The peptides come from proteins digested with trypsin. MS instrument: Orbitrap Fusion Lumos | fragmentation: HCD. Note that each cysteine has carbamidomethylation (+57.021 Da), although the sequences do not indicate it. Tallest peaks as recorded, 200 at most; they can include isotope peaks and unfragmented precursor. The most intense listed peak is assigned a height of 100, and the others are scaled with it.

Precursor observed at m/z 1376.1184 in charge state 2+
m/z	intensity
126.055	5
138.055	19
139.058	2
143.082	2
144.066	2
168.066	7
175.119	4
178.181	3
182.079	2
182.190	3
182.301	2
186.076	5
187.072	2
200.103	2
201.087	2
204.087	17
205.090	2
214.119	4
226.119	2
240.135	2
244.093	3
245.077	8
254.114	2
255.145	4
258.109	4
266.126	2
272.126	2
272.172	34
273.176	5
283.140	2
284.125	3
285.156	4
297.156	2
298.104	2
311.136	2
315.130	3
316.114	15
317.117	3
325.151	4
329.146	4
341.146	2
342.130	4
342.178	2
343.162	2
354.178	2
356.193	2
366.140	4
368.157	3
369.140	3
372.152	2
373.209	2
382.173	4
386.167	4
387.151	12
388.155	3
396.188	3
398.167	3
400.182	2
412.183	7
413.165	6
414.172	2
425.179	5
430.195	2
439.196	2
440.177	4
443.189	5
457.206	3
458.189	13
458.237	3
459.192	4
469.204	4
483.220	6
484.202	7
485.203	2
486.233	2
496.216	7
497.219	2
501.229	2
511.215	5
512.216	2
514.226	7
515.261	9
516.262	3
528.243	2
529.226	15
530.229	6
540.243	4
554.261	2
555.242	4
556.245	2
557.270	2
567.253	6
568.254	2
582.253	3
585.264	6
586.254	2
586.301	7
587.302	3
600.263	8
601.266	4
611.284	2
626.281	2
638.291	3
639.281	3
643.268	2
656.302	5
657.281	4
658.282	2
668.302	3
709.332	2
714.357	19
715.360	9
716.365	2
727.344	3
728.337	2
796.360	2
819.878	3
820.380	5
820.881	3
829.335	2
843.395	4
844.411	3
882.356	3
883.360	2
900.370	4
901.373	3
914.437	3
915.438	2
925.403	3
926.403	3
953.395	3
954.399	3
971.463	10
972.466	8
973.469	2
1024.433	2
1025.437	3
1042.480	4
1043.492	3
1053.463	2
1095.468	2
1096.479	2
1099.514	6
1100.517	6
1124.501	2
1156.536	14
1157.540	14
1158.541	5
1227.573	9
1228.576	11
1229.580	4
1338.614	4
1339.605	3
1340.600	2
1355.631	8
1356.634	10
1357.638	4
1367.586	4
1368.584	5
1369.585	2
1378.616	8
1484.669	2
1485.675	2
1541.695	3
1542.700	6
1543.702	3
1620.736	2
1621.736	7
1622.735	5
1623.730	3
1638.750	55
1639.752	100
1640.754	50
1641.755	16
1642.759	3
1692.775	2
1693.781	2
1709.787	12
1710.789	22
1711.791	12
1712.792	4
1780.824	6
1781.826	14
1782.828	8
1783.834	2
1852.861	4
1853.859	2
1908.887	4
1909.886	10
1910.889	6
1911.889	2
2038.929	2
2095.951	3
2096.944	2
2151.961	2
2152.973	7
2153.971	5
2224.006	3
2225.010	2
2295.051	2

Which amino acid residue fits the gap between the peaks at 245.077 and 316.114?
Spacing 71.037 -> alanine (A), residue mass 71.037.

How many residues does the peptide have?
33 residues long.

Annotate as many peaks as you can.
int. AA at 143.082 | y1+ at 175.119 | int. GE at 187.072 | int. QA at 200.103 | int. EA at 201.087 | int. AAA at 214.119 | int. APG at 226.119 | int. AAP at 240.135 | int. GGE at 244.093 | b2+ at 245.077 | int. EAA-H2O at 254.114 | y2-NH3+ at 255.145 | int. EQ at 258.109 | int. EAA at 272.126 | y2+ at 272.172 | y2+ isotope at 273.176 | int. PGE at 284.125 | int. AAAA at 285.156 | int. AAPG at 297.156 | b3-H2O+ at 298.104 | int. EQA-H2O at 311.136 | int. GEQ at 315.130 | b3+ at 316.114 | b3+ isotope at 317.117 | int. EQA at 329.146 | int. GGEP at 341.146 | int. EAAA at 343.162 | b4-H2O+ at 369.140 | int. GEQA at 386.167 | b4+ at 387.151 | b4+ isotope at 388.155 | int. PGEQ at 412.183 | a5+ at 430.195 | b5-H2O+ at 440.177 | b5+ at 458.189 | y4+ at 458.237 | b5+ isotope at 459.192 | int. PGEQA at 483.220 | a6+ at 501.229 | b6-H2O+ at 511.215 | b6-H2O+ isotope at 512.216 | y5+ at 515.261 | y5+ isotope at 516.262 | b6+ at 529.226 | b6+ isotope at 530.229 | int. PGEQAG at 540.243 | b7-H2O+ at 582.253 | y6+ at 586.301 | y6+ isotope at 587.302 | b7+ at 600.263 | b7+ isotope at 601.266 | b8-H2O+ at 639.281 | b8+ at 657.281 | b8+ isotope at 658.282 | y8+ at 714.357 | y8+ isotope at 715.360 | y8+ 2nd isotope at 716.365 | y19++ at 819.878 | y19++ isotope at 820.380 | y19++ 2nd isotope at 820.881 | y9+ at 843.395 | b11-H2O+ at 882.356 | b11-H2O+ isotope at 883.360 | b11+ at 900.370 | b11+ isotope at 901.373 | y10+ at 914.437 | y10+ isotope at 915.438 | b12-H2O+ at 953.395 | b12-H2O+ isotope at 954.399 | y11+ at 971.463 | y11+ isotope at 972.466 | y11+ 2nd isotope at 973.469 | b13-H2O+ at 1024.433 | b14-H2O+ at 1095.468 | b14-H2O+ isotope at 1096.479 | y13+ at 1099.514 | y13+ isotope at 1100.517 | y14+ at 1156.536 | y14+ isotope at 1157.540 | y14+ 2nd isotope at 1158.541 | y15+ at 1227.573 | y15+ isotope at 1228.576 | y15+ 2nd isotope at 1229.580 | y16-NH3+ at 1338.614 | y16+ at 1355.631 | y16+ isotope at 1356.634 | y16+ 2nd isotope at 1357.638 | y17+ at 1484.669 | y17+ isotope at 1485.675 | y18+ at 1541.695 | y18+ isotope at 1542.700 | y18+ 2nd isotope at 1543.702 | y19-H2O+ at 1620.736 | y19-NH3+ at 1621.736 | y19-NH3+ isotope at 1622.735 | y19-NH3+ 2nd isotope at 1623.730 | y19+ at 1638.750 | y19+ isotope at 1639.752 | y19+ 2nd isotope at 1640.754 | y19+ 3rd isotope at 1641.755 | y20+ at 1709.787 | y20+ isotope at 1710.789 | y20+ 2nd isotope at 1711.791 | y20+ 3rd isotope at 1712.792 | y21+ at 1780.824 | y23+ at 1908.887 | y26+ at 2151.961

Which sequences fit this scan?
DEAAAAAGGEGAAAPGEQAGGAGAEGAAGGEPR
Confidence: 99%

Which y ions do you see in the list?
y1, y2, y4, y5, y6, y8, y9, y10, y11, y13, y14, y15, y16, y17, y18, y19, y20, y21, y23 and y26.

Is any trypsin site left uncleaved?
There are none.

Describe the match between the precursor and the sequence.
The expected m/z is 1376.1137, making the error +3.4 ppm.